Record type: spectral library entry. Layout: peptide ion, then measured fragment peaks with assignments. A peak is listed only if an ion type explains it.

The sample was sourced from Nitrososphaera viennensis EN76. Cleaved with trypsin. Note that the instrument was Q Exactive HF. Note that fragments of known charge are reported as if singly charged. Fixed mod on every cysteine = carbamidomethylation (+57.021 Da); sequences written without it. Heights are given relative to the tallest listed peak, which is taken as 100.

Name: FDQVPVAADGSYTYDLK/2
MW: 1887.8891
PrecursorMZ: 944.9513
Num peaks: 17
169.133 10 internal VP-CO
197.128 9 internal VP
244.093 6 internal DQ
260.196 9 y2
263.102 21 b2
268.166 8 internal PVA
363.165 10 a3
391.161 88 b3
454.229 7 internal PVAAD
462.234 12 a4
490.229 15 b4
639.334 8 y5
700.338 4 y13++
1061.468 12 y9
1132.510 18 y10
1203.544 25 y11
1399.676 100 y13
Estimated probability: 99%

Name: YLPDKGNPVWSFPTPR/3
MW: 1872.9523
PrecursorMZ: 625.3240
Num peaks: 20
136.076 67 imm(Y)
159.092 26 imm(W)
175.119 6 y1
235.640 5 y4++
249.160 85 a2
255.145 8 y2-NH3
272.172 7 y2
277.155 28 b2
341.181 7 internal PDK
452.261 5 y4-H2O
470.272 44 y4
512.246 22 internal PDKGN
609.300 25 internal PDKGNP
704.372 51 y6
788.395 26 b7
890.452 100 y7
984.511 7 b9
1086.573 38 y9
1385.734 9 y12
1597.811 56 y14
Estimated probability: 99%

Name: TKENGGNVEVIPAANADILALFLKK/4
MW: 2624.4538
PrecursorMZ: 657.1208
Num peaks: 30
186.087 2 internal AN
229.118 4 internal VE
230.150 2 b2
240.134 3 internal PAA
275.207 4 y2
354.177 2 internal PAAN
388.293 2 y3
425.213 3 internal PAANA
456.705 2 b9-NH3++
535.359 3 y4
540.241 4 internal PAANAD
701.321 6 b7
719.481 7 y6
783.369 3 b8-NH3
800.388 6 b8
832.565 6 y7
912.408 3 b9-NH3
929.431 25 b9
945.642 2 y8
1010.486 2 b10-H2O
1011.473 3 b10-NH3
1028.499 24 b10
1060.674 7 y9
1131.710 6 y10
1245.748 8 y11
1316.790 11 y12
1387.831 8 y13
1467.857 5 y14-NH3
1484.884 100 y14
1597.967 7 y15
Estimated probability: 99%

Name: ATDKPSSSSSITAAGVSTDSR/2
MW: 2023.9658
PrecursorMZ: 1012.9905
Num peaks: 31
244.129 16 internal DK
262.151 17 y2
270.108 4 b3-H2O
288.119 4 b3
345.177 2 internal TDK
398.203 3 b4-H2O
416.214 4 b4
513.268 2 b5
565.258 7 y5
600.299 2 b6
721.348 8 y7
774.365 1 b8
792.385 7 y8
863.423 6 y9
964.470 14 y10
1061.514 3 b11
1077.553 4 y11
1164.587 6 y12
1233.596 2 b13
1251.618 7 y13
1304.626 2 b14
1338.649 6 y14
1425.685 6 y15
1512.715 6 y16
1591.757 3 y17-H2O
1609.768 78 y17
1737.862 14 y18
1763.823 2 b19
1852.888 5 y19
1953.935 2 y20
2024.979 100 p
Estimated probability: 99%

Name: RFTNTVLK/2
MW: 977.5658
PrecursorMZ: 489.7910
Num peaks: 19
72.081 65 imm(V)
74.061 17 imm(T)
84.081 29 imm(K-NH3)
86.097 69 imm(L/I)
120.081 11 imm(F)
129.103 45 y1-H2O
130.087 37 y1-NH3
147.113 61 y1
242.187 6 y2-H2O
260.197 34 y2
519.267 13 b4
592.321 17 a5
602.304 20 b5-H2O
620.315 82 b5
691.390 38 a6
719.384 68 b6
804.472 31 a7
832.468 28 b7
978.574 100 p
Estimated probability: 99%